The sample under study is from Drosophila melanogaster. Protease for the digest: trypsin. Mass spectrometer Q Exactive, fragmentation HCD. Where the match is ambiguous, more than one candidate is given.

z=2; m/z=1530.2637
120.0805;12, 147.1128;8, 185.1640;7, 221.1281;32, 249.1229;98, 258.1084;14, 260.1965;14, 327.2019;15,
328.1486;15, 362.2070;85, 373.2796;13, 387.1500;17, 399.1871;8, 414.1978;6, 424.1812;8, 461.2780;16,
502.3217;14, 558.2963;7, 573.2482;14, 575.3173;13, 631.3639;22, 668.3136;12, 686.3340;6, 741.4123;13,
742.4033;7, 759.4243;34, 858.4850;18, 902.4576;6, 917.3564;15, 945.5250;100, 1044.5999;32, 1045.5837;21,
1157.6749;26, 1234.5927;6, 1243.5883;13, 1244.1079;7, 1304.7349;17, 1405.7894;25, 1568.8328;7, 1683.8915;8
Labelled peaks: 147.1128 [y1], 260.1965 [y2], 373.2796 [y3], 502.3217 [y4], 631.3639 [y5], 759.4243 [y6], 858.4850 [y7], 945.5250 [y8], 1044.5999 [y9], 1157.6749 [y10], 1304.7349 [y11], 1405.7894 [y12], 249.1229 [b2], 362.2070 [b3], 461.2780 [b4], 575.3173 [b5], 902.4576 [b8], 741.4123 [y6-H2O], 742.4033 [y6-NH3], 1234.5927 [y21-NH3++], 558.2963 [b5-NH3], 221.1281 [a2], 258.1084 [int(QE)], 327.2019 [int(LVN)], 328.1486 [int(PTE)], 387.1500 [int(QEE)], 399.1871 [int(PTEA)], 120.0805 [immonium F]
Rank 1: TFLVNPTEAM[Oxidation]QENYTFLVSVQEEILK, probability 0.99
Chemical formula: C138H215N31O45S
Error: -2.6 ppm
Share of listed intensity explained: 85%
Cleavages seen: 17 of 25
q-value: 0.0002
Measured neutral mass: 3058.513 Da